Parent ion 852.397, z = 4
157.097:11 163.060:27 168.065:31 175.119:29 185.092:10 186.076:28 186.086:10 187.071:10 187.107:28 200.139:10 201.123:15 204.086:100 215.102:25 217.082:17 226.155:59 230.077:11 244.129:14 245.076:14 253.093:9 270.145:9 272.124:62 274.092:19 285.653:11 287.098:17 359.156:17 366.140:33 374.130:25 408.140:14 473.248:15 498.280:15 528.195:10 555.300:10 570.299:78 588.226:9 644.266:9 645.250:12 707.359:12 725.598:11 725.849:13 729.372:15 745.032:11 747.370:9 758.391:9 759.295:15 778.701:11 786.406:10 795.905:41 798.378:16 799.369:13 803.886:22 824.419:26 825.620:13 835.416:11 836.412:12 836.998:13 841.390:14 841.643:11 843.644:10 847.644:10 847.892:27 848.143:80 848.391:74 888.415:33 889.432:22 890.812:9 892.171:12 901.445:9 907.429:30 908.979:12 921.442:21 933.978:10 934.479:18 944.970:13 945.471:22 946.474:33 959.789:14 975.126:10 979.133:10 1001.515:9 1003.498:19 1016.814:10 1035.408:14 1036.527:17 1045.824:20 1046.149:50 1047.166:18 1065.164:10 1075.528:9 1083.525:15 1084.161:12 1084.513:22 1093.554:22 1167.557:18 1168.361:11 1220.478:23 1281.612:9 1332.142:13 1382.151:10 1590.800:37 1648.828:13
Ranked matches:
1) DEYVHDFEGQPSLSTEGHSIQTIQHPPSNR picked at isotope +1 (moderate, 80%)
2) DEYVHDFEGQ(+0.98)PSLSTEGHSIQTIQHPPSNR (very weak, 5%)
Either deamidation, or the instrument picked a heavier isotope.
Observed mass: 3405.559 Da (M+1 peak)
Identified fragments, taking the likeliest candidate:
848.143: prec-NH3⁴⁺ 13C
570.299: y5
848.391: prec-NH3⁴⁺ 13C2
175.119: y1
847.892: prec-NH3⁴⁺
1220.478: b10
945.471: y17²⁺ 13C
1093.554: y20²⁺
921.442: y25³⁺
1036.527: y19-NH3²⁺
217.082: a2
729.372: y20³⁺
473.248: y4
759.295: b6
408.140: b3
245.076: b2
1035.408: b8
944.970: y17²⁺
707.359: y6
836.412: y7 13C
285.653: y5²⁺
835.416: y7
786.406: y14²⁺
847.644: prec-H2O⁴⁺
901.445: y16²⁺
1001.515: y18²⁺
644.266: b5

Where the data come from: The proteins underwent trypsin digestion. Fragmentation by HCD.